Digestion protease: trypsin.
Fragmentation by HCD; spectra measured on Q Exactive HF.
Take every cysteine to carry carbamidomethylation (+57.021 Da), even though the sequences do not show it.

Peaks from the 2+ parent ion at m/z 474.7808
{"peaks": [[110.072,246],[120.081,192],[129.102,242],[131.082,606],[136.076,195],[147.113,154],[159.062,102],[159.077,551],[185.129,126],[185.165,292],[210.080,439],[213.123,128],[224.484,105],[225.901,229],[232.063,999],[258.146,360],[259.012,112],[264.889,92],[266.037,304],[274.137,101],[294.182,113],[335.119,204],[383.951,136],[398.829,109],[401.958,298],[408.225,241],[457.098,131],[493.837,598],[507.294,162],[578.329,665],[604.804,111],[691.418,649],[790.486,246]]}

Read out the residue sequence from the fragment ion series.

Precursor record: m/z 474.7808 | charge 2+ | neutral mass 947.547 Da.

y-ion series, C-terminus onward, starting at 19.018 (water plus a proton):
y1 147.113: +128.095 = K
y2 294.182: +147.069 = F
y3 408.225: +114.043 = N
y4 507.294: +99.069 = V
y5 578.329: +71.035 = A
y6 691.418: +113.089 = L/I
y7 790.486: +99.068 = V
Gap from the last y ion to MH+: 158.07 = possibly A + S, or G + T (order not shown)

The b-ion series, read from the N-terminus, with a start of 1.007 (one proton):
b2 159.077: +158.070 = possibly A + S, or G + T (order not shown)
b3 258.146: +99.069 = V

Together the steps give {158.070}VLAVNFK, with each open stretch written as its mass. Leu and Ile weigh the same, so both are written L.

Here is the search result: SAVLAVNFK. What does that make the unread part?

SA weighs 158.069, for the gap of 158.070.
Its calculated mass is 947.544 Da, and the precursor gives 947.547.

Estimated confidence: 99%
Annotated peaks:
* 120.081 = imm. F
* 129.102 = y1-H2O
* 131.082 = a2
* 147.113 = y1
* 159.077 = b2
* 185.129 = LA internal
* 258.146 = b3
* 294.182 = y2
* 408.225 = y3
* 507.294 = y4
* 578.329 = y5
* 691.418 = y6
* 790.486 = y7